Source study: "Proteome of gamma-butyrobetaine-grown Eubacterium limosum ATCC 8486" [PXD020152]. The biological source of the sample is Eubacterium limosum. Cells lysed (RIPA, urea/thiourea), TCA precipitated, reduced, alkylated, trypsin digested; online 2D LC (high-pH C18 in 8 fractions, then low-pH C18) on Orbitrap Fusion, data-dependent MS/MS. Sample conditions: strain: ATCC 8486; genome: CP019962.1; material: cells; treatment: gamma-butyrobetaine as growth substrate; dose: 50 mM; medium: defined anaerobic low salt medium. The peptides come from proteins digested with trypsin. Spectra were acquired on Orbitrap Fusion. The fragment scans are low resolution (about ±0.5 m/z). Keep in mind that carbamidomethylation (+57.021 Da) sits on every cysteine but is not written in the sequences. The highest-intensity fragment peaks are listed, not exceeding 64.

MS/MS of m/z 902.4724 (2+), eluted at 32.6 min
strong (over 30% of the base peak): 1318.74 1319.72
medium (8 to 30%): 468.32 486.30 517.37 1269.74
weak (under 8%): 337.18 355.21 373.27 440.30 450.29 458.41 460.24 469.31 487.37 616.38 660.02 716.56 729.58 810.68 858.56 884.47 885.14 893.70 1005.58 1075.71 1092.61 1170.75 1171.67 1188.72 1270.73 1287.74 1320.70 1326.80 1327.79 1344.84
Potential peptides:
* ALSTIPESFEIVGPESK, probability 0.99
Calculated mass: 1802.9302 Da
Precursor mass error: +0.0 ppm
Bonds covered: 7 of 16
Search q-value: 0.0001
Protein: Trimethylamine methyltransferase (B2M23_02255, A0AAC9QRJ9)
Location: 65-81
Protein's organism: Eubacterium limosum
Order taken from the database: A1-L2, S3-T4, P6-E7, S8-I11, P14-K17
Annotation: 355.21 b4-H2O+ | 373.27 b4+ | 458.41 a5+ | 460.24 y4+ | 468.32 b5-H2O+ | 469.31 b5-H2O+ 13C | 486.30 b5+ | 487.37 b5+ 13C | 517.37 y5+ | 616.38 y6+ | 660.02 y12++ | 810.68 y15++ | 1092.61 y10+ | 1170.75 b11-H2O+ | 1188.72 b11+ | 1269.74 b12-H2O+ | 1287.74 b12+ | 1318.74 y12+ | 1319.72 y12+ 13C | 1326.80 b13-H2O+ | 1327.79 b13-H2O+ 13C | 1344.84 b13+